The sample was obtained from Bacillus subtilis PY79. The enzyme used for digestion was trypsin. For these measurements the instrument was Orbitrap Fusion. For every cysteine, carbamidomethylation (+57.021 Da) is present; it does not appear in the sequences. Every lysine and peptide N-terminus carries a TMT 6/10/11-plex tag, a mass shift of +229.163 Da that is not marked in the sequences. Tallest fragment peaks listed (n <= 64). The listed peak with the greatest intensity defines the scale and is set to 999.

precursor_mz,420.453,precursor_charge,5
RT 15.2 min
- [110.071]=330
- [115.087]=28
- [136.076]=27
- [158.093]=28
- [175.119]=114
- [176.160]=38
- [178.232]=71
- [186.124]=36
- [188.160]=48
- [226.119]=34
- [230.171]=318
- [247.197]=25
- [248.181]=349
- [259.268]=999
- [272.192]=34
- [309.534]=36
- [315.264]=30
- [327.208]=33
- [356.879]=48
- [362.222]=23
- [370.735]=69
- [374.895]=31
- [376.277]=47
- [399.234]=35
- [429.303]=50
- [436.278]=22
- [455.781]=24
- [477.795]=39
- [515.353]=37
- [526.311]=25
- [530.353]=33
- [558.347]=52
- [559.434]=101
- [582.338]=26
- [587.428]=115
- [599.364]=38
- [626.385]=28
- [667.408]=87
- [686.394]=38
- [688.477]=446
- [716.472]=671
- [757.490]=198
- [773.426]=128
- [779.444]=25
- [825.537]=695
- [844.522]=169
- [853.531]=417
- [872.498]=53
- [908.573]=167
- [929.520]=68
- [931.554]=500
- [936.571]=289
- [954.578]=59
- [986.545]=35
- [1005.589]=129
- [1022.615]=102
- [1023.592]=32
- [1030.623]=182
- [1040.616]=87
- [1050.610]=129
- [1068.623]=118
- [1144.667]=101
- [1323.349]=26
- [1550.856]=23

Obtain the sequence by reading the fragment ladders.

Charge 5+ and m/z 420.453 put the neutral mass of the precursor at 2097.229 Da.

y-ion ladder, read starting at the C-terminus, from H2O plus a proton (19.018):
y1 175.119: +156.101 = R
y 757.490: +582.371 = an unread stretch
y 844.522: +87.032 = S
y 931.554: +87.032 = S
y 1030.623: +99.069 = V
y 1144.667: +114.044 = N
Going from the last y ion to the whole peptide (MH+): 953.57 = an unread stretch

b ions: N-terminus first, starting mass one proton (1.007):
b1 587.428: +586.421 = K(+229.16) with the terminal +229.16
b2 716.472: +129.044 = E
b3 853.531: +137.059 = H
b4 954.578: +101.047 = T
b5 1068.623: +114.045 = N

Putting the steps together: KEHTNVSS{582.371}R. This is not a full sequence.

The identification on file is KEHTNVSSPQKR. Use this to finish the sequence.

PQK(+229.16) accounts for the 582.371 gap (calc. 582.369).
The whole peptide comes to 2097.226 Da, against 2097.229 measured.

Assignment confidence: almost certain, 99%
Ions assigned: y1 175.119; y4 757.490; y5 844.522; y6 931.554; y7 1030.623; y8 1144.667; b1 587.428; b2 716.472; b3 853.531; b4 954.578; b4 2+ 477.795; b5 1068.623; b5 3+ 356.879; y1-NH3 158.093; y2-NH3 515.353; y4-NH3 2+ 370.735; b4-H2O 936.571; b5-H2O 1050.610; a1 559.434; a2 688.477; a3 825.537; int PQ 226.119; H immonium 110.071; intact tag 230.171